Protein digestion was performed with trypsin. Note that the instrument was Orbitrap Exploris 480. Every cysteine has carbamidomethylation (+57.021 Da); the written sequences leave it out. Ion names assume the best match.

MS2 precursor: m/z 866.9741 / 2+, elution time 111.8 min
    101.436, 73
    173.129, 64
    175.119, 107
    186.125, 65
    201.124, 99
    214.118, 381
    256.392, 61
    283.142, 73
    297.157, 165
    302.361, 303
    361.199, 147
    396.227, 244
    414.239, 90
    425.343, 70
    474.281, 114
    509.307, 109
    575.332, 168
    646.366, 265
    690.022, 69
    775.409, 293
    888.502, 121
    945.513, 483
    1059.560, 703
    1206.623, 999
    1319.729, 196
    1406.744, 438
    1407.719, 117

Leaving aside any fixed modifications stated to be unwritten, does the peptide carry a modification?
None to report.

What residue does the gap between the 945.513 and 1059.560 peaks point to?
The gap is 114.047, which matches asparagine (N), residue mass 114.043.

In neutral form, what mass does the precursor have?
The expression (m/z − 1.00728) × 2 evaluates to 1731.934 Da.

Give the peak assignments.
y1 +R (175.119), y2 +W (361.199), y3 +I (474.281), y4 +T (575.332), y5 +A (646.366), y6 +E (775.409), y7 +L (888.502), y8 +G (945.513), y9 +N (1059.560), y10 +F (1206.623), y11 +L (1319.729), y12 +S (1406.744), b3 +GGV (214.118), b5 +LS (414.239), b5-H2O (396.227), b6-H2O (509.307), a3 (186.125), internal LS-CO (173.129), internal LS (201.124)

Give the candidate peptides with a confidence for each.
GGVLSLFNGLEATIWR
Confidence: 0.99

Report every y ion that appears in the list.
y1, y2, y3, y4, y5, y6, y7, y8, y9, y10, y11 and y12.